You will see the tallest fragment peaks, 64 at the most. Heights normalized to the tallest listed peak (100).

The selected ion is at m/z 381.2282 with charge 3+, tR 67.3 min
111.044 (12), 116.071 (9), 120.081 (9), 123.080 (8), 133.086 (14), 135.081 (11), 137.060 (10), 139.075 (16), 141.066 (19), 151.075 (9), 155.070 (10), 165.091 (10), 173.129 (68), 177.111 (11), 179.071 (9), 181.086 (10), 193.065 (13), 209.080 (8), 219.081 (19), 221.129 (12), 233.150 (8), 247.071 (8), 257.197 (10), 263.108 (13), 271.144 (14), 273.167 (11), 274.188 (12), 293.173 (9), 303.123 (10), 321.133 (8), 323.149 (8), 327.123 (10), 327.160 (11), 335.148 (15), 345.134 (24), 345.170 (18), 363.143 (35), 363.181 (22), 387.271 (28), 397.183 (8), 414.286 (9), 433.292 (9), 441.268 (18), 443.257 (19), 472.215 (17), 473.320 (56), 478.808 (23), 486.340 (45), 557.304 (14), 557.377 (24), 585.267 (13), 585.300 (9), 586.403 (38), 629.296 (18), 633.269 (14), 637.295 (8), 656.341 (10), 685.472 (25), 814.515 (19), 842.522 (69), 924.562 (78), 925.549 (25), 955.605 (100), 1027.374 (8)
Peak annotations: y8 = 955.605, y4 = 486.340, y3 = 387.271, y5 = 557.377, b4 = 472.215, a5 = 557.304, b6 = 656.341, b5 = 585.300
Putative peptide: GEERLAVVRL (99%)
Modifications: none
Elemental formula: C49H88N16O15
Calculated mass: 1140.6615 Da
Intensity explained: 20%
Cleavages seen: 5 of 9
Protein's organism: Homo sapiens
Order not shown by the fragments: G1-E2, E3-R4, V8-L10

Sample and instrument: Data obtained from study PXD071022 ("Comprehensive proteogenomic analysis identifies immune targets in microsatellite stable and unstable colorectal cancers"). The sample under study is from Homo sapiens. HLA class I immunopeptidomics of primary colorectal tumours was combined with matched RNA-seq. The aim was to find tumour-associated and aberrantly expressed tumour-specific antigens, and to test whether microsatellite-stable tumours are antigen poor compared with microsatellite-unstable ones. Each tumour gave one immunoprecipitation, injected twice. Sample conditions: material: primary tumor tissue (colon); clinical group: colorectal adenocarcinoma; extract: HLA class I peptides (W6/32 immunoprecipitation). These peptides were analyzed without prior protease digestion. MS used: Orbitrap Ascend.